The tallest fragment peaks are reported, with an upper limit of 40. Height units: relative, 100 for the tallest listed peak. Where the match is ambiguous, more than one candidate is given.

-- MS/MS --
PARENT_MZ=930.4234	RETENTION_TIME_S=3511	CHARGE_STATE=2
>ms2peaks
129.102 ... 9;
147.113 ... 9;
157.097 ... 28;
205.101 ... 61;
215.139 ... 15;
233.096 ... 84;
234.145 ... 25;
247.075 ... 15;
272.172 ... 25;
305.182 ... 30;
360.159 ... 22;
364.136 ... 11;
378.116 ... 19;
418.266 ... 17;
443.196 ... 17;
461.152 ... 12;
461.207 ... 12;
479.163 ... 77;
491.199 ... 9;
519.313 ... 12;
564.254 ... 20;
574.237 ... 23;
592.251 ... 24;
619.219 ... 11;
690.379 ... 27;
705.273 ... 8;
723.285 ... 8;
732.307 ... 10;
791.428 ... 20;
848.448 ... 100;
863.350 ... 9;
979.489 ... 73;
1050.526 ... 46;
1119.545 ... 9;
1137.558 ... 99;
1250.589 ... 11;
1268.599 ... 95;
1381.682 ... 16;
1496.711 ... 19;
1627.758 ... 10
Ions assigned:
  147.113 y1
  234.145 y2
  305.182 y3
  418.266 y4
  519.313 y5
  690.379 y7
  791.428 y8
  848.448 y9
  979.489 y10
  1050.526 y11
  1137.558 y12
  1268.599 y13
  1381.682 y14
  1496.711 y15
  1627.758 y16
  233.096 b2
  364.136 b3
  479.163 b4
  592.251 b5
  723.285 b6
  129.102 y1-H2O
  1119.545 y12-H2O
  1250.589 y13-H2O
  461.152 b4-H2O
  574.237 b5-H2O
  705.273 b6-H2O
  863.350 b8-H2O
  205.101 a2
  564.254 a5
  215.139 internal TL
  247.075 internal MD
  360.159 internal MDI
  378.116 internal MMD
  491.199 internal MMDI
Peptide candidates:
1. TMMDIMSAMGTGNTLASK, firm
Formula: C74H130N20O27S4
Monoisotopic mass: 1858.8297 Da
Mass error: +1.4 ppm
Matched intensity: 91%
Cleavages seen: 15 of 17
Species: Photorhabdus laumondii
Observed mass: 1858.832 Da
Stretches of unproven order: T1-M2, G12-N13

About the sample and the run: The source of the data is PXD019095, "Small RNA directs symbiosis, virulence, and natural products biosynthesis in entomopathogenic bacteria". The sample derives from Photorhabdus laumondii. Peptides were generated by digestion with trypsin. The experiment used Q Exactive as its mass spectrometer.